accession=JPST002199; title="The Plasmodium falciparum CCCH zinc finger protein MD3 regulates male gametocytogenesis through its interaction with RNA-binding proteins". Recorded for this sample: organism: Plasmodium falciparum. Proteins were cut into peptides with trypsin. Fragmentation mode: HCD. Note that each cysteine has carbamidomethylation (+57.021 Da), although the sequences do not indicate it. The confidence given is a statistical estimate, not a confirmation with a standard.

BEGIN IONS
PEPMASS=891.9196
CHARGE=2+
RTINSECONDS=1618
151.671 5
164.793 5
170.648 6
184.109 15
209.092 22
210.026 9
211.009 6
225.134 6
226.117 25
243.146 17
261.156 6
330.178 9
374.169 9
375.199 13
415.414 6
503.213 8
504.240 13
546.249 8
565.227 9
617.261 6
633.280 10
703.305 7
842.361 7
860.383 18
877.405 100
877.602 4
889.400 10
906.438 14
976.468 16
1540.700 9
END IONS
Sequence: NKSTDNFVPFEENNK, confident
Mods: none; Monoisotopic mass: 1781.8220 Da; Mass error: +1.5 ppm; Backbone bonds with an ion: 9 of 14; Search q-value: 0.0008; Specificity: one end was not made by the enzyme
Annotation: b2-18 = 225.134, b2-17 = 226.117, b2 = 243.146, y2 = 261.156, b3 = 330.178, int(PFE) = 374.169, y3 = 375.199, int(PFEE) = 503.213, y4 = 504.240, b5 = 546.249, int(PFEEN) = 617.261, y5 = 633.280, y7-17 = 860.383, y7 = 877.405, b8-17 = 889.400, b8 = 906.438, y8 = 976.468, y13 = 1540.700